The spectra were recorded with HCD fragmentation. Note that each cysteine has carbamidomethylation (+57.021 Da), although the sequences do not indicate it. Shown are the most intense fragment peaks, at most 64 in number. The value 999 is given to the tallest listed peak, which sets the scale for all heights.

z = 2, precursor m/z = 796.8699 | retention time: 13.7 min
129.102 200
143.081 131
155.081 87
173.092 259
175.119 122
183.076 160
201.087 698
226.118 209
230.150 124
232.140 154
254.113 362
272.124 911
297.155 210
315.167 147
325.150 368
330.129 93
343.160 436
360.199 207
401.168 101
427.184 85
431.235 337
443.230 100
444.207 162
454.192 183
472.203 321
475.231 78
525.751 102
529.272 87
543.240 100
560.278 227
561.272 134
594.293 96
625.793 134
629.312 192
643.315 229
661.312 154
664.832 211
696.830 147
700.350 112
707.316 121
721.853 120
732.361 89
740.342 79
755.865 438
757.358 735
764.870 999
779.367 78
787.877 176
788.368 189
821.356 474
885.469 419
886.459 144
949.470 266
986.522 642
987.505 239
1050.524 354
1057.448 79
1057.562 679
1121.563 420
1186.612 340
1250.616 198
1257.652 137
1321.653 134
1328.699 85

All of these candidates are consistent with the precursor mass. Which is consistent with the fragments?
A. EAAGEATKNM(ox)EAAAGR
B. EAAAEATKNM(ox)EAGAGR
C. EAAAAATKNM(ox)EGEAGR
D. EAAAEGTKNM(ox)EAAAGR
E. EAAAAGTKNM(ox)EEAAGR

B, peptide EAAAEATKNM(ox)EAGAGR. Matched b and y ions stand at 7 for A, 18 for B, 9 for C, 11 for D and 10 for E.

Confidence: very strong, 99%
Peak annotations: [(764.870, "precursor-64^2+"), (272.124, "b3"), (757.358, "y8-64"), (201.087, "b2"), (821.356, "y8"), (343.160, "b4"), (325.150, "b4-18"), (254.113, "b3-18"), (431.235, "y5"), (472.203, "b5"), (173.092, "a2"), (643.315, "y7-64"), (560.278, "y6"), (664.832, "y14-64^2+"), (360.199, "y4"), (629.312, "y13-64^2+"), (454.192, "b5-18"), (444.207, "a5"), (183.076, "b2-18"), (232.140, "y2"), (661.312, "y13^2+"), (315.167, "a4"), (696.830, "y14^2+"), (625.793, "y12^2+"), (561.272, "y11^2+"), (143.081, "int(AA)"), (230.150, "int(TK)"), (175.119, "y1"), (707.316, "y7"), (525.751, "y10^2+"), (443.230, "y9-64^2+"), (543.240, "b6"), (529.272, "y11-64^2+"), (475.231, "y9^2+")]